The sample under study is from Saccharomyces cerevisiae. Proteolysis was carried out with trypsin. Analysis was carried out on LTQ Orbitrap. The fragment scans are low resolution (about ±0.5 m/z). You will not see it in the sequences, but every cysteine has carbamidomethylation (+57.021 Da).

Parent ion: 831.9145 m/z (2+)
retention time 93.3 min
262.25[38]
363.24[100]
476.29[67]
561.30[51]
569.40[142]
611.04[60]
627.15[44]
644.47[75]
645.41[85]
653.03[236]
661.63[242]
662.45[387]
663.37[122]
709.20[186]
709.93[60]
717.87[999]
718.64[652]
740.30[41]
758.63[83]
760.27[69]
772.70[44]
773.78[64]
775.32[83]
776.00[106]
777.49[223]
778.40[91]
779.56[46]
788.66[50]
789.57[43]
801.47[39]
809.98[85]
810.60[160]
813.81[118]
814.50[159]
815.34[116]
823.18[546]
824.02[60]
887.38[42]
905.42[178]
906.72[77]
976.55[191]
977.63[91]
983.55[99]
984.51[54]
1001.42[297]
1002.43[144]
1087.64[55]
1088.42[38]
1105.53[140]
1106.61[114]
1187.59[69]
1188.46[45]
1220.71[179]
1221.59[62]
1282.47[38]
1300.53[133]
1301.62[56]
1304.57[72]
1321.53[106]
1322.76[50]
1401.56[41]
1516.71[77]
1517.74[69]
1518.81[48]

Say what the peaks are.
| m/z | ion |
|---|---|
| 262.25 | y2 +DK |
| 363.24 | y3 +T |
| 476.29 | y4 +L |
| 662.45 | y5 +W |
| 777.49 | y6 +D |
| 905.42 | y7 +K |
| 976.55 | y8 +A |
| 1105.53 | y9 +E |
| 1220.71 | y10 +D |
| 611.04 | y10(2+) |
| 1321.53 | y11 +T |
| 661.63 | y11(2+) |
| 717.87 | y12(2+) +L |
| 775.32 | y13(2+) +D |
| 1001.42 | b9 |
| 1187.59 | b10 +W |
| 1300.53 | b11 +L |
| 1401.56 | b12 +T |
| 1516.71 | b13 +D |
| 644.47 | y5-H2O |
| 645.41 | y5-NH3 |
| 760.27 | y6-NH3 |
| 887.38 | y7-H2O |
| 1087.64 | y9-H2O |
| 1304.57 | y11-NH3 |
| 740.30 | b7-H2O |
| 983.55 | b9-H2O |
| 823.18 | parent-H2O(2+) |
| 663.37 | y5 13C |
| 778.40 | y6 13C |
| 977.63 | y8 13C |
| 1002.43 | b9 13C |
| 1106.61 | y9 13C |
| 1188.46 | b10 13C |
| 1221.59 | y10 13C |
| 1301.62 | b11 13C |
| 1517.74 | b13 13C |

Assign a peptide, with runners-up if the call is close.
IDLTDEAKDWLTDK
Confidence: 99%
Runners-up: none